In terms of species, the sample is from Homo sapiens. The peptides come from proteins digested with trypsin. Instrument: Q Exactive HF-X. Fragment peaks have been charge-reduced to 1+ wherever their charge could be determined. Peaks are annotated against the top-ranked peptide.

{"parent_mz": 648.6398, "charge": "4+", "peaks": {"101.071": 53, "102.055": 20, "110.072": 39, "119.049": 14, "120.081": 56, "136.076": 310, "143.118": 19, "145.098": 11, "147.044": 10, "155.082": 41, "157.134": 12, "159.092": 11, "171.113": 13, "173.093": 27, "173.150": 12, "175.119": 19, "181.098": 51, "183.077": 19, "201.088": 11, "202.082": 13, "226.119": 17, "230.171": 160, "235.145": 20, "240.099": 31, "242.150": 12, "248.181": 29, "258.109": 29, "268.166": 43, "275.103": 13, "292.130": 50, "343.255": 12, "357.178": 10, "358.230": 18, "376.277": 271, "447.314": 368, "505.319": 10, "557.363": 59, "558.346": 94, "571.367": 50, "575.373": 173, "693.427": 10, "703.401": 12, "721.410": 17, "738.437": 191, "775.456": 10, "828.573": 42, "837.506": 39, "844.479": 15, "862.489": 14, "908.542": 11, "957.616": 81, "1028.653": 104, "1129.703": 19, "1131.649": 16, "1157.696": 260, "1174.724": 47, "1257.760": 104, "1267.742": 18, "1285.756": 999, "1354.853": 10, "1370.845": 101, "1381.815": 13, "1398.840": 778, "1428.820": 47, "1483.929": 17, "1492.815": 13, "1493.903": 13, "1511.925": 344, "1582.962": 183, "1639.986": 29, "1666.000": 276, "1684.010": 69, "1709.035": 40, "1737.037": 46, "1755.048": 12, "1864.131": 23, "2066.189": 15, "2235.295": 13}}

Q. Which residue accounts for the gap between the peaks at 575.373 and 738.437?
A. The separation is 163.064, consistent with tyrosine (Y) at residue mass 163.063.

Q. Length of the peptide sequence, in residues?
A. The peptide has 17 residues.

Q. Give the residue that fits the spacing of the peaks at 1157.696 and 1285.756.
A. Measured gap 128.060 versus residue mass 128.059: a match to glutamine (Q).

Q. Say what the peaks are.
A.
376.277 → y1
447.314 → y2
575.373 → y3
738.437 → y4
837.506 → y5
908.542 → y6
358.230 → b1
828.573 → b3
957.616 → b4
1028.653 → b5
1157.696 → b6
1285.756 → b7
1398.840 → b8
1511.925 → b9
1582.962 → b10
1684.010 → b11
1755.048 → b12
557.363 → y3-18
558.346 → y3-17
721.410 → y4-17
1267.742 → b7-18
1381.815 → b8-17
1493.903 → b9-18
1666.000 → b11-18
1737.037 → b12-18
1129.703 → a6
1257.760 → a7
1370.845 → a8
1483.929 → a9
143.118 → int(AV-28)
145.098 → int(AT-28)
155.082 → int(AT-18)
171.113 → int(AV)
173.093 → int(AT)
183.077 → int(EA-18)
201.088 → int(EA)
240.099 → int(EQ-18)
242.150 → int(QI)
258.109 → int(EQ)
292.130 → int(YQ)
101.071 → Q immonium
102.055 → E immonium
136.076 → Y immonium
230.171 → cleaved tag

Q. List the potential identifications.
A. (tmt)-QLK(tmt)EAEQILATAVYQAK(tmt)
Certainty: 0.99

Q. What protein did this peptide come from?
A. Mediator of RNA polymerase II transcription subunit 4 (MED4, Q9NPJ6), residues 113 to 129.